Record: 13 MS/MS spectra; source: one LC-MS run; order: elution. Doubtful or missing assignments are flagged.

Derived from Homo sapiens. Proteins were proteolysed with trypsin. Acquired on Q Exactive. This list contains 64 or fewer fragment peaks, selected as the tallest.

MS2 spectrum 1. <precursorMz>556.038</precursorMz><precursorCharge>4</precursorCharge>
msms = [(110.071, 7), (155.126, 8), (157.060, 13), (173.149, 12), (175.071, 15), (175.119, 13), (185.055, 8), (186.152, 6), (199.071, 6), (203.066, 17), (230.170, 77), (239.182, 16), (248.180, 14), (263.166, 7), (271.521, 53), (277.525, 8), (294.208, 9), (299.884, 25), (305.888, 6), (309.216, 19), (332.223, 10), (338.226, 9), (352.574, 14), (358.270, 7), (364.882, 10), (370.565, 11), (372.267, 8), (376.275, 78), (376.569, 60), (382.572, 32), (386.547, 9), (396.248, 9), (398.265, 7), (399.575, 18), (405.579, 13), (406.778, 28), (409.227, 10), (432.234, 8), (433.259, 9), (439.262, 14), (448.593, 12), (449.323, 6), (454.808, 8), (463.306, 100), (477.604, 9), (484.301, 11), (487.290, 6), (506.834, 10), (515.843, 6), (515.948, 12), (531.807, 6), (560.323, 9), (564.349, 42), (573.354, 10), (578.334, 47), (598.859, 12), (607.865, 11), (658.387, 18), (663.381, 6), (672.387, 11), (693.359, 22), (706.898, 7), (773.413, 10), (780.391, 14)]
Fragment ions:
ion	m/z
y1	376.275
y2	463.306
y3	578.334
y4	693.359
y5	780.391
b2^2	372.267
b6^3	409.227
y3-18	560.323
b3-98^2	406.778
b5-98^2	506.834
b6-98^2	564.349
b7-98^2	607.865
b8-98^2	672.387
b10-98^2	773.413
whole tag	230.170
Likeliest peptide: (tmt)-RK(tmt)S(ph)LSDSESDDSK(tmt) (confidence 80%) / (tmt)-RK(tmt)SLS(ph)DSESDDSK(tmt) (confidence 15%)
Same sequence; the site is what is uncertain.

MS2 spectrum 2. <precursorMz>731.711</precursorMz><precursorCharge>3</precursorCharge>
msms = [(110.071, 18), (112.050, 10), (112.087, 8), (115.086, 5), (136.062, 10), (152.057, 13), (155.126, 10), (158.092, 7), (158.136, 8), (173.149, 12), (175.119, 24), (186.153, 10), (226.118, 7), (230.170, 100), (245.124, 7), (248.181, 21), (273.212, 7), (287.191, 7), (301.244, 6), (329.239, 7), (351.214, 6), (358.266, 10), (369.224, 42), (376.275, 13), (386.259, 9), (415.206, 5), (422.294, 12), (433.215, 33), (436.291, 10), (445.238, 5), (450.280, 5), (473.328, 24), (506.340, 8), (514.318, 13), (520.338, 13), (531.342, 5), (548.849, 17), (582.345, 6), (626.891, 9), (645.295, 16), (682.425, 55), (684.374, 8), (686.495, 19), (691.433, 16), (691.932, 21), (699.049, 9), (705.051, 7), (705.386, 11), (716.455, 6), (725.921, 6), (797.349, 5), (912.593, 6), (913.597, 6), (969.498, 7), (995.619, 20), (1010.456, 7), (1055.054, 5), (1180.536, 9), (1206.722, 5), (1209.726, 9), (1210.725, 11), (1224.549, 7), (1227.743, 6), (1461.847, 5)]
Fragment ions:
ion	m/z
y1	175.119
y4	433.215
y6	645.295
b1	287.191
b2	386.259
b3	514.318
b4^2	436.291
b6^2	520.338
b7^2	548.849
y1-17	158.092
y2-17	245.124
y4-18	415.206
y13-98	1224.549
b11-98^2	725.921
a2	358.266
parent-98^3	699.049
int PAG	226.118
immonium R-17	112.087
whole tag	230.170
Likeliest peptide: (tmt)-GVQK(tmt)PAGPSTS(ph)PDGNSR (confidence 70%) / (tmt)-GVQK(tmt)PAGPST(ph)SPDGNSR (confidence 10%) / (tmt)-GVQK(tmt)PAGPS(ph)TSPDGNSR (confidence 10%)
Same sequence; the site is what is uncertain.

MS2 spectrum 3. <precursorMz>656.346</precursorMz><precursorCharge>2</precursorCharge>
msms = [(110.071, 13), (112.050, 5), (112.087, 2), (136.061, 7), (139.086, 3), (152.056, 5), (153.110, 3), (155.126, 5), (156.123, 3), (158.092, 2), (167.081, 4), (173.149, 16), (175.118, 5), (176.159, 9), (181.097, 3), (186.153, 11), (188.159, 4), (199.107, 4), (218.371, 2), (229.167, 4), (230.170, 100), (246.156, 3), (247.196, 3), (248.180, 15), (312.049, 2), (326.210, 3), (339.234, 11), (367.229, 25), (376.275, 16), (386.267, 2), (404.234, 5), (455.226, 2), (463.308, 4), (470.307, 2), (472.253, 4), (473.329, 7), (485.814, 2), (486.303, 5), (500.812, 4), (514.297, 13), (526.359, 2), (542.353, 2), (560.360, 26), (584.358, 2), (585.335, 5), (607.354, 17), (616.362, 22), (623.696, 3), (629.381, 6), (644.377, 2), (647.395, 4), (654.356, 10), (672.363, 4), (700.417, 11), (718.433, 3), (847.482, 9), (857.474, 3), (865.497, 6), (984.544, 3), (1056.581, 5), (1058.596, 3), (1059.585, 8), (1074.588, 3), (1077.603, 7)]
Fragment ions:
ion	m/z
y1	376.275
y2	463.308
y3	560.360
b1	367.229
b2	514.297
b3	585.335
y3-18	542.353
y4-98	629.381
y5-98	700.417
y6-98	847.482
b4-98	654.356
a1	339.234
a2	486.303
parent-98^2	607.354
immonium H	110.071
whole tag	230.170
Likeliest peptide: (tmt)-HFAS(ph)PSK(tmt) (confidence 99%)

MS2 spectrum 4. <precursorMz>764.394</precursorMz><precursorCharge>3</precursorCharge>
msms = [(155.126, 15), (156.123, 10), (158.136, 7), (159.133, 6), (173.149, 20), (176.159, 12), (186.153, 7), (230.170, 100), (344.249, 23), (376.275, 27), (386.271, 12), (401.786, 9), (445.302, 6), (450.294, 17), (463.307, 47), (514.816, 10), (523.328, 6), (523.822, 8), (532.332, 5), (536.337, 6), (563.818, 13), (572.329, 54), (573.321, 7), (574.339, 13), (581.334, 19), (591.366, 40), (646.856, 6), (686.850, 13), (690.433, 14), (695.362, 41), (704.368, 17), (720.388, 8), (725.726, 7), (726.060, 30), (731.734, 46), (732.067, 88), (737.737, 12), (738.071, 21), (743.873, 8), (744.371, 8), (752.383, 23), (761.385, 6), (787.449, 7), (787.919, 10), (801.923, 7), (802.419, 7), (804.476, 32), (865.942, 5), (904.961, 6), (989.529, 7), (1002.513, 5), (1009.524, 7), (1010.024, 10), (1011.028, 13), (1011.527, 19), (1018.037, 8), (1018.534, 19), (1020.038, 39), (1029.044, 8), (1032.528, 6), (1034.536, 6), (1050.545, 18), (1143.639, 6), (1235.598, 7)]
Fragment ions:
ion	m/z
y1	376.275
y2	463.307
y3	591.366
y4	690.433
y5	804.476
y7	1050.545
b1	386.271
y3-17	574.339
y5-17	787.449
y7-18	1032.528
b4-98^2	450.294
b5-98^2	514.816
b6-98^2	572.329
b8-98^2	695.362
b9-98^2	752.383
b10-98^2	801.923
b11-98^2	865.942
parent-98^3	731.734
whole tag	230.170
parent-98^3 M+1	732.067
b10-98^2 M+1	802.419
Likeliest peptide: (tmt)-RSK(tmt)S(ph)EDMDNVQSK(tmt) (confidence 70%) / (tmt)-RS(ph)K(tmt)SEDMDNVQSK(tmt) (confidence 30%)
Same sequence; the site is what is uncertain.

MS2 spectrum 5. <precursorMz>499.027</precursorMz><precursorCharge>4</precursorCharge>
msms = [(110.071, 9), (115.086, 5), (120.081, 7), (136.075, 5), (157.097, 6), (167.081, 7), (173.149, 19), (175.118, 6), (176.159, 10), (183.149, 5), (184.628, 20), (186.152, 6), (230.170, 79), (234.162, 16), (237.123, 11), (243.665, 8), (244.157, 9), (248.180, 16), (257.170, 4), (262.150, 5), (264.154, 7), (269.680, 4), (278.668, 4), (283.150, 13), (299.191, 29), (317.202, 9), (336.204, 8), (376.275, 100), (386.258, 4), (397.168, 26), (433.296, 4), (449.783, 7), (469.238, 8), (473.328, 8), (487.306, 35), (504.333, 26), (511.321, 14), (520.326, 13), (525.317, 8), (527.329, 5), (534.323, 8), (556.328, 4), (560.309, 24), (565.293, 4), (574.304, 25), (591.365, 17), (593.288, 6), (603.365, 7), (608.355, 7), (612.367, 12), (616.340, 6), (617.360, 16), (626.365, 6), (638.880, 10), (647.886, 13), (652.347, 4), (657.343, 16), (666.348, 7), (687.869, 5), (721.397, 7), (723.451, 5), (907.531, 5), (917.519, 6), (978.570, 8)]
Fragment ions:
ion	m/z
y1	376.275
y2	504.333
y3	591.365
b1	397.168
b3	593.288
b6^2	469.238
b8^2	574.304
b10^2	666.348
y2-17	487.306
y2-17^2	244.157
b8-98^2	525.317
b10-98^2	617.360
b10-18^2	657.343
a3	565.293
whole tag	230.170
Likeliest peptide: (tmt)-S(ph)PVSTRPLPSASQK(tmt) (confidence 95%)

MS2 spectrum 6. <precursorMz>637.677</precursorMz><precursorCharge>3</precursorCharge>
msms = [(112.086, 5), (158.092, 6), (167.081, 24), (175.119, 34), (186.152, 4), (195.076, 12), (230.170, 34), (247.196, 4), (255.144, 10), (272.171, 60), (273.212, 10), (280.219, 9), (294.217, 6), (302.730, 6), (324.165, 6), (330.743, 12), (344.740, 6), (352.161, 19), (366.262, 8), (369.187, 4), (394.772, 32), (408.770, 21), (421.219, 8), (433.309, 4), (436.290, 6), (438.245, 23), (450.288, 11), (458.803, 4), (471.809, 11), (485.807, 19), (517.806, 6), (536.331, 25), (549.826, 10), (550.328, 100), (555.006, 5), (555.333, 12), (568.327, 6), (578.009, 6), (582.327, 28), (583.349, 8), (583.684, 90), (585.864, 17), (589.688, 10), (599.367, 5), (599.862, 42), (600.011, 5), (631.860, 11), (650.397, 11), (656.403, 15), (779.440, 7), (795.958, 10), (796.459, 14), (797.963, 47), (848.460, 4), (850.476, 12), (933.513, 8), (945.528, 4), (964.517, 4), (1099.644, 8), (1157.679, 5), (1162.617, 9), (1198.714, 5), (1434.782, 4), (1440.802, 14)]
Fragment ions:
ion	m/z
y1	175.119
y2	272.171
b1^2	294.217
b2^2	344.740
b3^2	408.770
b5^2	517.806
b6^2	582.327
b7^2	631.860
y1-17	158.092
y2-17	255.144
y4-98	438.245
y6-98	650.397
y7-98	779.440
y8-98	850.476
b6-64	1099.644
b7-64	1198.714
immonium R-17	112.086
whole tag	230.170
Likeliest peptide: (tmt)-K(tmt)TQM(ox)AEVLPS(ph)PR (confidence 99%)

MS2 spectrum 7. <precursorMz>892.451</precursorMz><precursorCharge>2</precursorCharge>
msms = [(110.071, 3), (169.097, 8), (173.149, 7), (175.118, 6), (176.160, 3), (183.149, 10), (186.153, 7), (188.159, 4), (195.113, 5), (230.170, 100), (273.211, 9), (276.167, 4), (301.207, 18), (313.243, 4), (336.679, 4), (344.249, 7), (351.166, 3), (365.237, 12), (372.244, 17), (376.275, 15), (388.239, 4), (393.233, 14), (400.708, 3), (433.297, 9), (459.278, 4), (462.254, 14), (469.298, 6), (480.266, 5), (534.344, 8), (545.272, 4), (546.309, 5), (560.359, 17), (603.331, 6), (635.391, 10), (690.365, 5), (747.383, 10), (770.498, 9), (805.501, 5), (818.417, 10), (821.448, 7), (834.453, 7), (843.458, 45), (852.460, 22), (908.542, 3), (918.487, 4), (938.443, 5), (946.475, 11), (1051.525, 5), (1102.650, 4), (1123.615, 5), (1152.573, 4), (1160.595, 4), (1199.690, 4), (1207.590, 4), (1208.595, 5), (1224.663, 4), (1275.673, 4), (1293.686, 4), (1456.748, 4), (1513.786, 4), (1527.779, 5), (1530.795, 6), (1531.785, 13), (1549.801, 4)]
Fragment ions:
ion	m/z
y1	376.275
y2	433.297
y3	534.344
y4	635.391
y6	805.501
y10	1123.615
y11	1224.663
b1	393.233
y12-98	1293.686
b2-98	462.254
b8-98	938.443
b9-98	1051.525
b10-98	1152.573
a1	365.237
parent-98^2	843.458
whole tag	230.170
Likeliest peptide: (tmt)-YS(ph)TSGSSGLTTGK(tmt) (confidence 60%) / (tmt)-YST(ph)SGSSGLTTGK(tmt) (confidence 35%)
Same sequence; the site is what is uncertain.

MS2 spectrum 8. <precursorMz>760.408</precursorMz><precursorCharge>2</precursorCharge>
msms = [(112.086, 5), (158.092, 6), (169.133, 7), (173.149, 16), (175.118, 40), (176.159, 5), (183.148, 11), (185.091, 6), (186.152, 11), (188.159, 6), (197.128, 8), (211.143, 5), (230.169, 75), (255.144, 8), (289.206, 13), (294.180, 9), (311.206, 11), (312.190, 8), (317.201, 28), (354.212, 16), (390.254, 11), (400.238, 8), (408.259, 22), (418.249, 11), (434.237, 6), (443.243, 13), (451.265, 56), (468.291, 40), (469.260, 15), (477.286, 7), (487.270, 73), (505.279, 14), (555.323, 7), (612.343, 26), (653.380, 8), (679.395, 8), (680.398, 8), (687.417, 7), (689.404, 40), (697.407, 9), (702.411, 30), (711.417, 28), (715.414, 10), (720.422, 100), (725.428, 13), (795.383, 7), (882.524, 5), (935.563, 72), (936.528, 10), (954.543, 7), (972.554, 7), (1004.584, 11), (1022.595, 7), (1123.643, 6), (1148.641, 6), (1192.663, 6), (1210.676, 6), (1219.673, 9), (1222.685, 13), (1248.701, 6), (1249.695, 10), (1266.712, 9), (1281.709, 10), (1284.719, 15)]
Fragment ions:
ion	m/z
y1	175.118
y4	468.291
y5	555.323
y6	612.343
y7	725.428
y9	935.563
b1	317.201
b2	418.249
b5	795.383
y1-17	158.092
y3-17	354.212
y4-17	451.265
y10-98	1004.584
b2-18	400.238
b3-98	487.270
b5-98	697.407
b8-98	954.543
b10-98	1148.641
a1	289.206
a2	390.254
parent-98^2	711.417
int PV-28	169.133
int PI-28	183.148
int SP	185.091
int PV	197.128
int PI	211.143
int PPV	294.180
immonium R-17	112.086
whole tag	230.169
Likeliest peptide: (tmt)-STS(ph)PIIGSPPVR (confidence 95%)

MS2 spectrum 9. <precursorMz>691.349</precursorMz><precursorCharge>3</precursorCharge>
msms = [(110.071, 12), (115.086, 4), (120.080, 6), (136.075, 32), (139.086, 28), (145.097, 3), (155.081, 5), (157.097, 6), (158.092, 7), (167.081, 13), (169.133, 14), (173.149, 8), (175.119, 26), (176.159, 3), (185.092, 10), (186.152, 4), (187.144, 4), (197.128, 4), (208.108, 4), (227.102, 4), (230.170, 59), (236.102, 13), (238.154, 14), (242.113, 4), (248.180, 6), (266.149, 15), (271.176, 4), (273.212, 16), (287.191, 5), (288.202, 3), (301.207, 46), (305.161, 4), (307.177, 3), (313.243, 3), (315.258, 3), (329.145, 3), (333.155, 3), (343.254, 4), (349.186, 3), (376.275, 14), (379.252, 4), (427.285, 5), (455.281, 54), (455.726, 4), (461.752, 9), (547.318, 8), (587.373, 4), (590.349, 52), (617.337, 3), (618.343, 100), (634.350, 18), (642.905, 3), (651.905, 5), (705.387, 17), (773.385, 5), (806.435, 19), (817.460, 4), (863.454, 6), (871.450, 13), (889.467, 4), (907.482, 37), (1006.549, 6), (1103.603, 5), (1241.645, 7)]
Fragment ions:
ion	m/z
y1	175.119
y2	288.202
y5	547.318
y6	634.350
y7	705.387
y8	806.435
y9	907.482
y10	1006.549
y11	1103.603
b1	301.207
b3	455.281
b4	618.343
y1-17	158.092
y2-17	271.176
y9-18	889.467
b7-98	871.450
a1	273.212
a3	427.285
a4	590.349
int PG	155.081
int PS-28	157.097
int PS-18	167.081
int PV-28	169.133
int PS	185.092
int PV	197.128
immonium Y	136.075
whole tag	230.170
Likeliest peptide: (tmt)-APGYPSS(ph)PVTTASGTTLR (confidence 75%) / (tmt)-APGYPS(ph)SPVTTASGTTLR (confidence 25%)
Same sequence; the site is what is uncertain.

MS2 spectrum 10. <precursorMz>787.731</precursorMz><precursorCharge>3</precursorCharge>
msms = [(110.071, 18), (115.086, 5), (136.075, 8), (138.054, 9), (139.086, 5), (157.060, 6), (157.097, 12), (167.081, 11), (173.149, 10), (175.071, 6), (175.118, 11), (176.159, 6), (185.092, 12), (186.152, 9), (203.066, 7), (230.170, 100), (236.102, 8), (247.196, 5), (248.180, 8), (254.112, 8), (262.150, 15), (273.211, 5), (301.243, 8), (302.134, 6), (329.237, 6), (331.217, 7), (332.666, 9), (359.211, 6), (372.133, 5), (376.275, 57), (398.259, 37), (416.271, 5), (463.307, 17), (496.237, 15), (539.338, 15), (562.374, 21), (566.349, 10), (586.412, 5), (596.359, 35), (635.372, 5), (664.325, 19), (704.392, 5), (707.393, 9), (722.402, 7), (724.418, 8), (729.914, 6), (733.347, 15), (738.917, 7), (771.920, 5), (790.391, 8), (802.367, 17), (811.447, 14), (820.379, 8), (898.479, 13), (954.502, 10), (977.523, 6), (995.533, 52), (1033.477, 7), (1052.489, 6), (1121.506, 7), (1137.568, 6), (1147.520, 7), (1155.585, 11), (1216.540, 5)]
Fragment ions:
ion	m/z
y1	376.275
y2	539.338
y3	596.359
y4	724.418
y5	811.447
y6	898.479
y7	995.533
b1	329.237
b2	496.237
b4	664.325
b8	1052.489
y4-17	707.393
y7-18	977.523
b2-98	398.259
b4-98	566.349
b5-18	733.347
b6-18	820.379
b8-98	954.502
b9-18	1121.506
b10-98	1155.585
a1	301.243
int SS-18	157.060
int PS-28	157.097
int PS-18	167.081
int SS	175.071
int PS	185.092
int DS	203.066
int SVD	302.134
immonium Y	136.075
whole tag	230.170
Likeliest peptide: (tmt)-VS(ph)PASSVDSNIPSSQGYK(tmt) (confidence 99%)

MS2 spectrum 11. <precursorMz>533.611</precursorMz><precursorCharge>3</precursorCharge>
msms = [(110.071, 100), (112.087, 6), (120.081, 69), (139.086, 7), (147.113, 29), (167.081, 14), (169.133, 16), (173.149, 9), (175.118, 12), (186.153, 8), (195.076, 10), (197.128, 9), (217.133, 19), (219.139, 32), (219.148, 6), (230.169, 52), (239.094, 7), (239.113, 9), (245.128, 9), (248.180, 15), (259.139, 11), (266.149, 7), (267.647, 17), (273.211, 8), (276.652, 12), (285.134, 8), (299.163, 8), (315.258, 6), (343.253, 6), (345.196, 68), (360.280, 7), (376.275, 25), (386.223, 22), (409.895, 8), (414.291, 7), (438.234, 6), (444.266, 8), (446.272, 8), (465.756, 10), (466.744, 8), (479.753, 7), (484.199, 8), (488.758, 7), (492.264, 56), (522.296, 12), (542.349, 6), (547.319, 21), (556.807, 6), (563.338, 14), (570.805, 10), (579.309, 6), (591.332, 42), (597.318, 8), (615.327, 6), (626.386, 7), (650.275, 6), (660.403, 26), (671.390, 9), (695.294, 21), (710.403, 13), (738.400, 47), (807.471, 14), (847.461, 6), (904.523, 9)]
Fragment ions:
ion	m/z
y1	175.118
y4	446.272
y5	547.319
y6	660.403
y7	807.471
y8	904.523
b2	484.199
b4	695.294
y2-17	259.139
b2-98	386.223
b4-98	597.318
immonium R-17	112.087
immonium F	120.081
whole tag	230.169
Likeliest peptide: (tmt)-SS(ph)PNPFITGLTR (confidence 75%) / (tmt)-S(ph)SPNPFITGLTR (confidence 25%)
Same sequence; the site is what is uncertain.

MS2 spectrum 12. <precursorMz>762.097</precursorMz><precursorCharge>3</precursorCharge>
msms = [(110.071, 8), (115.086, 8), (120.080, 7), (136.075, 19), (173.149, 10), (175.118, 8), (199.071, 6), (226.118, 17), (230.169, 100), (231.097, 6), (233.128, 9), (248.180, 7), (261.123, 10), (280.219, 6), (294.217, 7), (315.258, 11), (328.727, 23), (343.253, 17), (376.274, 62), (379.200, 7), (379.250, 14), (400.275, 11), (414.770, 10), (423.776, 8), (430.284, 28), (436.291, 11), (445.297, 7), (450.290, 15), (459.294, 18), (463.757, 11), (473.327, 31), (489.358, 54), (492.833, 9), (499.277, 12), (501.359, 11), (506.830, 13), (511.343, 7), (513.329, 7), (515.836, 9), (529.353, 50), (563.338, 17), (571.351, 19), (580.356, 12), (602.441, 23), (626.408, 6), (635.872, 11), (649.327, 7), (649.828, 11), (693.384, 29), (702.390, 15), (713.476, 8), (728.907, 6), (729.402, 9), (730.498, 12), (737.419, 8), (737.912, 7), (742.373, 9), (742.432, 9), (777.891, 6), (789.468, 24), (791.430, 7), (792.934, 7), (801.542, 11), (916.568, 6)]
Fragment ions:
ion	m/z
y1	376.274
y2	489.358
y3	602.441
y4	730.498
y5	801.542
y6	916.568
b1^2	294.217
b4^2	463.757
b5^2	499.277
b9^2	742.373
b10^2	777.891
y4-17	713.476
b2-98^2	328.727
b3-98^2	379.250
b4-98^2	414.770
b5-98^2	450.290
b6-98^2	506.830
b7-98^2	571.351
b8-98^2	635.872
b9-98^2	693.384
b10-98^2	728.907
b11-98^2	792.934
whole tag	230.169
b10-98^2 M+1	729.402
Likeliest peptide: (tmt)-K(tmt)S(ph)TAALEEDAQILK(tmt) (confidence 90%) / (tmt)-K(tmt)ST(ph)AALEEDAQILK(tmt) (confidence 5%)
Same sequence; the site is what is uncertain.

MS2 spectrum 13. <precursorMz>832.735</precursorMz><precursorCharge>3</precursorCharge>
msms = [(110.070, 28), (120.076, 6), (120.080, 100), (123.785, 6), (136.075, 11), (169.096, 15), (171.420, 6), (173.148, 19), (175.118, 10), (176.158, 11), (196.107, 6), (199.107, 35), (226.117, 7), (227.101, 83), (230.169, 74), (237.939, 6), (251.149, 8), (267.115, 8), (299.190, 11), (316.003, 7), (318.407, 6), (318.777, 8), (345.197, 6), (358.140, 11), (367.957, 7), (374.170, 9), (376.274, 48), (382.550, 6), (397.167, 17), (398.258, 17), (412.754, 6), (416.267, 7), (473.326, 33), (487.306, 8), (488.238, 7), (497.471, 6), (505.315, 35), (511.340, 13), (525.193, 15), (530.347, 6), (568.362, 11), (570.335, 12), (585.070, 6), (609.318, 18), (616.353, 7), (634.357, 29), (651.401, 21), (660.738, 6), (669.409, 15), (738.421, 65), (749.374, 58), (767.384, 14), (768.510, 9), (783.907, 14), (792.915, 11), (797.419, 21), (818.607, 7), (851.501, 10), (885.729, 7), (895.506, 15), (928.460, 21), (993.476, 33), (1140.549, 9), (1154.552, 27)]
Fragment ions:
ion	m/z
y1	376.274
y2	505.315
y3	634.357
y4	797.419
y5	928.460
y7	1154.552
b1	397.167
b3	609.318
b5	767.384
b7	993.476
b8	1140.549
y2-18	487.306
y3-18	616.353
b2-98	398.258
b3-98	511.340
b4-98	568.362
b5-98	669.409
b5-18	749.374
b7-98	895.506
int AP	169.096
int TP	199.107
int PE	227.101
int PEM	358.140
int PEF	374.170
immonium F	120.080
immonium Y	136.075
whole tag	230.169
Likeliest peptide: (tmt)-S(ph)VIGTPEFMAPEMYEEK(tmt) (confidence 99%)